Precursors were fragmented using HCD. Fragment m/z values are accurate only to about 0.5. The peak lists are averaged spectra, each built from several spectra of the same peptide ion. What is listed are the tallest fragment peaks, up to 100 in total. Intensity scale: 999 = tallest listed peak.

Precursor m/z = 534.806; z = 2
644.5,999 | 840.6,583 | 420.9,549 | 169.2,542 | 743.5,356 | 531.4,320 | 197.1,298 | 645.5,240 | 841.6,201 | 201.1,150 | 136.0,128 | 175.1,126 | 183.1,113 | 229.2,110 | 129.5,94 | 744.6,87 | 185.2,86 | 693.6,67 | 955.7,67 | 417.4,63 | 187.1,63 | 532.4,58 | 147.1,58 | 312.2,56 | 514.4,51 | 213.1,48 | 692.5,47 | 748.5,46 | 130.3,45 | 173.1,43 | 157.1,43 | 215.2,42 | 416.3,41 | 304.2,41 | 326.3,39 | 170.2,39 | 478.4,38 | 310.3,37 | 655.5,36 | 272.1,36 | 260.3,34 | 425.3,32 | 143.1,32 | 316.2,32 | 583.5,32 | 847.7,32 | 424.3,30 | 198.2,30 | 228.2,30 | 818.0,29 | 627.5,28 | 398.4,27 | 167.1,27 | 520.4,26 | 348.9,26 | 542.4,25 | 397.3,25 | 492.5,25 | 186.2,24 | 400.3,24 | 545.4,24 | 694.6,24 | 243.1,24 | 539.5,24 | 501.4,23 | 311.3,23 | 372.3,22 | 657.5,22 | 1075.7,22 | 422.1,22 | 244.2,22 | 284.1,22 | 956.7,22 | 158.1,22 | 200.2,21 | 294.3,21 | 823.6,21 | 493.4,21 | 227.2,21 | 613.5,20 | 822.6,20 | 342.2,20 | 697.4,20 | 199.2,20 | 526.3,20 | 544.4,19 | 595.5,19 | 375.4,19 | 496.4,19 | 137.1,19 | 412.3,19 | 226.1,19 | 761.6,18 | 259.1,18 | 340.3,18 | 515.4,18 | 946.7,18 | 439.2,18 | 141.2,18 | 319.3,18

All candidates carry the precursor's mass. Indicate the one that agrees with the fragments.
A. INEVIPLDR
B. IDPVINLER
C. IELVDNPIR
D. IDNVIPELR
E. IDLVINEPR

B, peptide IDPVINLER. For the b and y ions, the match counts are 7 for A, 14 for B, 4 for C, 9 for D and 9 for E.

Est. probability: 99%
Fragment ions:
644.5 → y5
840.6 → y7
420.9 → y7 2+
743.5 → y6
531.4 → y4
645.5 → y5 iso1
841.6 → y7 iso1
201.1 → a2
175.1 → y1
229.2 → b2
744.6 → y6 iso1
955.7 → y8
417.4 → y3
532.4 → y4 iso1
514.4 → y4-NH3
748.5 → b7-NH3
304.2 → y2
326.3 → b3
425.3 → b4
627.5 → y5-NH3
520.4 → b5-H2O
397.3 → a4
400.3 → y3-NH3
956.7 → y8 iso1
823.6 → y7-NH3
822.6 → y7-H2O
515.4 → y4-NH3 iso1